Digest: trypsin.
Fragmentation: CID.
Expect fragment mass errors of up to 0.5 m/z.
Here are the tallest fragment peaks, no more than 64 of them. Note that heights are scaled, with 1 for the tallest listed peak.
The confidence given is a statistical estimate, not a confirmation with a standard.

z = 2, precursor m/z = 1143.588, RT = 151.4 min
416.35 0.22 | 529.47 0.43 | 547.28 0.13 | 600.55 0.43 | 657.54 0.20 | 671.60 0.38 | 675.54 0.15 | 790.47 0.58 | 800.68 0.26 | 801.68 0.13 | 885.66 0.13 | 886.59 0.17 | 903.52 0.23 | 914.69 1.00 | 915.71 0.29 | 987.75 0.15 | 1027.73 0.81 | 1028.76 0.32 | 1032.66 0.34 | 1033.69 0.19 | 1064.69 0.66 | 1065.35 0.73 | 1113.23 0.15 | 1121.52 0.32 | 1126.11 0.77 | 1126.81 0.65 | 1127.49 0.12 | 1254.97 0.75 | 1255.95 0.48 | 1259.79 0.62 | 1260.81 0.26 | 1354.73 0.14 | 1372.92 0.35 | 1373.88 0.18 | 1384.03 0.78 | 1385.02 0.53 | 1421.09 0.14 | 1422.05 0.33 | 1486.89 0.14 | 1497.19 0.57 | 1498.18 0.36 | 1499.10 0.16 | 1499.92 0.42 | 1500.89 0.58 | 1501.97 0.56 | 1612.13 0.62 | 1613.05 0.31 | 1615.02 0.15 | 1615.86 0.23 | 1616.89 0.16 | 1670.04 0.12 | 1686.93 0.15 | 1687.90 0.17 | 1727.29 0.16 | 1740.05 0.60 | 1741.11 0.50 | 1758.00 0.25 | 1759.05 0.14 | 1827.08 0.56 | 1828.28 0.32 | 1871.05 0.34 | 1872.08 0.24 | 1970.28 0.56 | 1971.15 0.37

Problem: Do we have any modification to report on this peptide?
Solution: Yes, this peptide carries carbamidomethylation on the N-terminus.

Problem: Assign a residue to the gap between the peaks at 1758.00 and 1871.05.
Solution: Peak-to-peak difference 113.05; matches leucine or isoleucine (L/I), residue mass 113.08.

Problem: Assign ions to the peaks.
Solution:
416.35  y4
529.47  y5
547.28  b5
600.55  y6
657.54  b7-H2O
671.60  y7
675.54  b7
790.47  b8
800.68  y8
801.68  y8 M+1
885.66  b9-H2O
886.59  b9-NH3
903.52  b9
914.69  y9
915.71  y9 M+1
987.75  y19++
1027.73  y10
1028.76  y10 M+1
1032.66  b10
1033.69  b10 M+1
1064.69  y21++
1254.97  y12
1255.95  y12 M+1
1259.79  b12
1260.81  b12 M+1
1372.92  b13
1373.88  b13 M+1
1384.03  y13
1385.02  y13 M+1
1486.89  b14
1497.19  y14
1498.18  y14 M+1
1612.13  y15
1613.05  y15 M+1
1615.86  b15
1616.89  b15 M+1
1670.04  b16-NH3
1686.93  b16
1687.90  b16 M+1
1740.05  y17
1741.11  y17 M+1
1758.00  b17
1759.05  b17 M+1
1827.08  y18
1828.28  y18 M+1
1871.05  b18
1872.08  b18 M+1
1970.28  b19
1971.15  b19 M+1

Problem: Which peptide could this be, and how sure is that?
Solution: {"[+57.0215]-TPGFSGADLENLLNEAALVAAR": "fairly high, 85%"}

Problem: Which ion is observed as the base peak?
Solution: The ion y9 accounts for m/z 914.69: the last 9 residues (NEAALVAAR), charge 1+.